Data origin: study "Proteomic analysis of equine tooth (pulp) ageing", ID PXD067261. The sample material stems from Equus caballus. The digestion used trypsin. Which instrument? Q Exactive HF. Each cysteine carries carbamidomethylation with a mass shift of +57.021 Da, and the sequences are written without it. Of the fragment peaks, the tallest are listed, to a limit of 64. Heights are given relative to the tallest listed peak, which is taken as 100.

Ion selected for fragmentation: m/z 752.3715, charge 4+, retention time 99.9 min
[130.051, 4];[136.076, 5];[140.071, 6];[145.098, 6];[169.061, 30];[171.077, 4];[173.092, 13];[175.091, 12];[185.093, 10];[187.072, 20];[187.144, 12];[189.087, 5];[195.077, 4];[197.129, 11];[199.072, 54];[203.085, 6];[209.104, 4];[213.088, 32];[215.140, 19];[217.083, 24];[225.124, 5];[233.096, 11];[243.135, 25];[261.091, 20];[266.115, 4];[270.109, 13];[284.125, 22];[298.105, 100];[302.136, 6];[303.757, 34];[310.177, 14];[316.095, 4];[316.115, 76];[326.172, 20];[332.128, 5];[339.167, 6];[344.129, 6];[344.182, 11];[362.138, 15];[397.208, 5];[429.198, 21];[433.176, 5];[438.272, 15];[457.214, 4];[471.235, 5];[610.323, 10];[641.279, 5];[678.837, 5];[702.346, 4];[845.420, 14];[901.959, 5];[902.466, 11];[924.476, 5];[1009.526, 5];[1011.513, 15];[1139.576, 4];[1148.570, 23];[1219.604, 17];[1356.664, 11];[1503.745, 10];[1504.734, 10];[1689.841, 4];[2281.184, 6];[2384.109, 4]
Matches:
1) [Acetyl]-GSELETAMETLISVFHAHSGKEGDKYK (99%)
Formula: C131H204N34O45S
Calculated mass: 3005.4441 Da
Intensity explained: 82%
Protein: Protein S100-A1 (S100A1, F6UNB9)
Protein's organism: Equus caballus
Order not shown by the fragments: G1-S2, E5-L11, S13-V14, G20-E22, G23-D24, Y26-K27
Ions assigned:
136.076: imm. Y
145.098: int. TA-28
169.061: b(2)-18
173.092: int. TA
175.091: int. AM-28
187.072: b(2)
187.144: int. TL-28
189.087: int. SE-28
197.129: int. TL-18
199.072: int. SE-18
203.085: int. AM
209.104: int. HA
215.140: int. TL
217.083: int. SE
225.124: int. EL-18
233.096: int. ME-28
243.135: int. EL
261.091: int. ME
284.125: int. ETA-18
298.105: b(3)-18
302.136: int. ETA
310.177: y(2)
316.115: b(3)
326.172: int. LET-18
332.128: int. AME
344.129: int. MET-18
344.182: int. LET
362.138: int. MET
429.198: b(4)
433.176: int. ETAM
438.272: y(3)
471.235: int. SVFH
610.323: y(5)
641.279: b(6)-18
678.837: y(12)^2
845.420: y(15)^2
901.959: y(16)^2
902.466: y(16)^2+i
924.476: y(8)
1011.513: y(9)
1148.570: y(10)
1219.604: y(11)
1356.664: y(12)
1503.745: b(14)
1689.841: y(15)